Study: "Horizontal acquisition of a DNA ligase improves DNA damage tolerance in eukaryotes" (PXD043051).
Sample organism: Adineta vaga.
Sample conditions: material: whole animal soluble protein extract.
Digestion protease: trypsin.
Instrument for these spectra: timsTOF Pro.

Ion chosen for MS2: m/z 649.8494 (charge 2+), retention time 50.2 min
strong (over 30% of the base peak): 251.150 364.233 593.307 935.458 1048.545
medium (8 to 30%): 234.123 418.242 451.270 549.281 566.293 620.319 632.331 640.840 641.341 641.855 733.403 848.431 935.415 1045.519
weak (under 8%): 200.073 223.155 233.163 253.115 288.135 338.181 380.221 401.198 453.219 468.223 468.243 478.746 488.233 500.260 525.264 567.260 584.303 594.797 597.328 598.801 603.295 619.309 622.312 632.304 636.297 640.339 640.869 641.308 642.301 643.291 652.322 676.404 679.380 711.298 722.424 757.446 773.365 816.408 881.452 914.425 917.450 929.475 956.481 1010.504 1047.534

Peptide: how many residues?
It has 12 residues.

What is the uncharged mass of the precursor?
By the relation M = (m/z − 1.00728) × 2, M is 1297.684 Da.

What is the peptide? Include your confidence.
{"LHLSDLAMGVSR": 0.99}

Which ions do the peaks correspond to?
223.155: a2+
251.150: b2+
338.181: internal-HLS
364.233: b3+
418.242: y4+
451.270: b4+
549.281: y5+
566.293: b5+
584.303: y11-H2O++
593.307: y11++
603.295: y6-NH3+
620.319: y6+
640.840: precursor-H2O++
641.341: precursor-NH3++
679.380: b6+
733.403: y7+
848.431: y8+
881.452: b8+
917.450: y9-H2O+
935.458: y9+
1048.545: y10+

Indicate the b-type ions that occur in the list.
b2, b3, b4, b5, b6 and b8.

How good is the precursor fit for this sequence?
That is an error of +2.3 ppm, since the calculated m/z is 649.8479.